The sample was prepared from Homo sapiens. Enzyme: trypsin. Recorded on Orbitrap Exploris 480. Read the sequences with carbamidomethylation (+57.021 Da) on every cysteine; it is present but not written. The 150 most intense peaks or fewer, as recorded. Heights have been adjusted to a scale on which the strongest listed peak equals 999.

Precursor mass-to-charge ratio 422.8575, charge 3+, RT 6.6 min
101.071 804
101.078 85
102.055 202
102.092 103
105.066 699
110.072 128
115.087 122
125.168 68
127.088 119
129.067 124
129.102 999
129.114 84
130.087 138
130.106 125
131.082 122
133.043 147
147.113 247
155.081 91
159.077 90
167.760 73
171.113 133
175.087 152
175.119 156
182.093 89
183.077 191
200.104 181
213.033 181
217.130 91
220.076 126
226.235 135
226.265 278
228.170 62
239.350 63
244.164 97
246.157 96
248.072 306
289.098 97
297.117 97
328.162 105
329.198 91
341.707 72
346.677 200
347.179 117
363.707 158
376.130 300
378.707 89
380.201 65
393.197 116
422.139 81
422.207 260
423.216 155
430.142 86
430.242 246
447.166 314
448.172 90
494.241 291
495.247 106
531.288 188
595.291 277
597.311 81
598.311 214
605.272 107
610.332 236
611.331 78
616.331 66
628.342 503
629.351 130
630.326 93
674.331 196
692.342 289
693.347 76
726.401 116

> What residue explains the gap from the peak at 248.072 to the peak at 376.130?
The separation is 128.058, consistent with glutamine (Q) at residue mass 128.059.

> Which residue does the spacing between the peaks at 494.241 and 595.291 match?
Between the peaks lies a gap of 101.050, matching threonine (T), for which the residue mass is 101.048.

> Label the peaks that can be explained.
Imm-Q = 101.071, Imm-R = 129.114, Imm-C(cam) = 133.043, y1 = 175.119, a2 = 220.076, y2 = 246.157, b2 = 248.072, int(QAQ) = 328.162, y6++ = 346.677, y6++ M+1 = 347.179, b3 = 376.130, y3 = 393.197, b4-NH3 = 430.142, y4-CH4SO = 430.242, b4 = 447.166, b4 M+1 = 448.172, y4 = 494.241, y4 M+1 = 495.247, y5-CH4SO = 531.288, y5 = 595.291, y6-CH4SO = 628.342, y6-CH4SO M+1 = 629.351, y6-H2O = 674.331, y6 = 692.342, y6 M+1 = 693.347

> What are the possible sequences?
1. SCQAQPTTM(ox)AR - 0.99

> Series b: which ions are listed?
b2, b3 and b4.

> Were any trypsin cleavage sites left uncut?
It has none.

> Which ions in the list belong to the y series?
y1, y2, y3, y4, y5 and y6.

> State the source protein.
Kappa-casein (CSN3, P02668, Bos taurus), residues 108 to 118.